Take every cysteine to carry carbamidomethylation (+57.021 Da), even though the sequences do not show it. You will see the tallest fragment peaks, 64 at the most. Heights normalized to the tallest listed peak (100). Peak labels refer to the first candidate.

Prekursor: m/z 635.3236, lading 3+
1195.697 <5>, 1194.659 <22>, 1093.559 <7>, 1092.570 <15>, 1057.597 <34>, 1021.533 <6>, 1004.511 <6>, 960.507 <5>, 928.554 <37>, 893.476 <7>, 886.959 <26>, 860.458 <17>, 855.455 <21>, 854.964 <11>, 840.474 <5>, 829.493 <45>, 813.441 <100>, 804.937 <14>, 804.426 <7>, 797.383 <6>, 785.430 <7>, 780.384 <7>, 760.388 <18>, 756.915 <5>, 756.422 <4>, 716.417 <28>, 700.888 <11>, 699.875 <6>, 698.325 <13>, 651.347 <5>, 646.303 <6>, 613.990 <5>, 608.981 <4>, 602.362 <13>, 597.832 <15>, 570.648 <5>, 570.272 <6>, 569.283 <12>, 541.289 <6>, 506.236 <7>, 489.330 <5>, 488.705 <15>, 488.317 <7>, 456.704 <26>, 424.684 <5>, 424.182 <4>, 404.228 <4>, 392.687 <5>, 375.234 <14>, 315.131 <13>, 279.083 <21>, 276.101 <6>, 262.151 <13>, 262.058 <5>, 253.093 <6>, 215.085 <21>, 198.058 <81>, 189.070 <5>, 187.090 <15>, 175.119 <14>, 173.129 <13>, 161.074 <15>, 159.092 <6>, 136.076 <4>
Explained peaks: 175.119 -> y1, 262.151 -> y2, 375.234 -> y3, 488.317 -> y4, 602.362 -> y5, 829.493 -> y7, 928.554 -> y8, 1057.597 -> y9, 1194.659 -> y10, 597.832 -> y10²⁺, 699.875 -> y12²⁺, 756.422 -> y13²⁺, 813.441 -> y15²⁺, 886.959 -> y16²⁺, 279.083 -> b2, 424.182 -> b8²⁺, 488.705 -> b9²⁺, 804.426 -> y15-H2O²⁺, 804.937 -> y15-NH3²⁺, 854.964 -> y16-CH4SO²⁺, 215.085 -> b2-CH4SO, 646.303 -> b7-CH4SO, 613.990 -> precursor-CH4SO³⁺
Top candidate: MM[Oxidation]GGLGFHEVLNNLISR (0.90); M[Oxidation]MGGLGFHEVLNNLISR (0.05)
Matched intensity: 50%
Backbone bonds with an ion: 13 of 16
Protein: Serine-protein kinase ATM (ATM, Q13315)
Precursor neutral mass: 1902.949 Da

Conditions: The sample analysed here came from Homo sapiens. Conditions of this sample: material: peripheral blood mononuclear cell nuclear extract; treatment: none (nuclear proteome); extract: nuclear extract, FASP digest; method: label-free, SAX fractionation; fraction: SAX pH 4. The protein sample was treated with trypsin for digestion. Note that fragmentation was by HCD.